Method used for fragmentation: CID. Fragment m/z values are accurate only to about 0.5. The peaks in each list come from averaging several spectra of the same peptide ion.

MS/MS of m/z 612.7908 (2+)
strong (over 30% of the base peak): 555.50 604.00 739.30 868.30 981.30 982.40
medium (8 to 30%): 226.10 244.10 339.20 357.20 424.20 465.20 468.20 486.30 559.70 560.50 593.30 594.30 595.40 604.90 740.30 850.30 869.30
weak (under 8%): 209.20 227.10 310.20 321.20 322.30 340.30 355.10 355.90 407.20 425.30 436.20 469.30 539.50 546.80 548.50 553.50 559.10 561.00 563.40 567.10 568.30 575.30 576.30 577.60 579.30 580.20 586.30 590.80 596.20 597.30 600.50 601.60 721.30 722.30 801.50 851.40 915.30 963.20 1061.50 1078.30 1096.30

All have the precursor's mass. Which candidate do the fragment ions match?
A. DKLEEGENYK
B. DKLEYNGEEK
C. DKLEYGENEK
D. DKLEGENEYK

The peptide is DKLEEGENYK (A). Match counts for b and y ions: 14 for A, 10 for B, 10 for C and 12 for D.

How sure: 0.99
Peak assignments: 226.10 -> b(2)-H2O, 244.10 -> b(2), 310.20 -> y(2), 339.20 -> b(3)-H2O, 357.20 -> b(3), 407.20 -> y(3)-NH3, 424.20 -> y(3), 425.30 -> y(3) 13C, 468.20 -> b(4)-H2O, 486.30 -> b(4), 555.50 -> y(9)²⁺, 593.30 -> y(5)-NH3, 597.30 -> b(5)-H2O, 604.00 -> parent-H2O²⁺, 721.30 -> y(6)-H2O, 739.30 -> y(6), 740.30 -> y(6) 13C, 850.30 -> y(7)-H2O, 868.30 -> y(7), 869.30 -> y(7) 13C, 915.30 -> b(8), 981.30 -> y(8), 982.40 -> y(8) 13C, 1061.50 -> b(9)-NH3, 1078.30 -> b(9)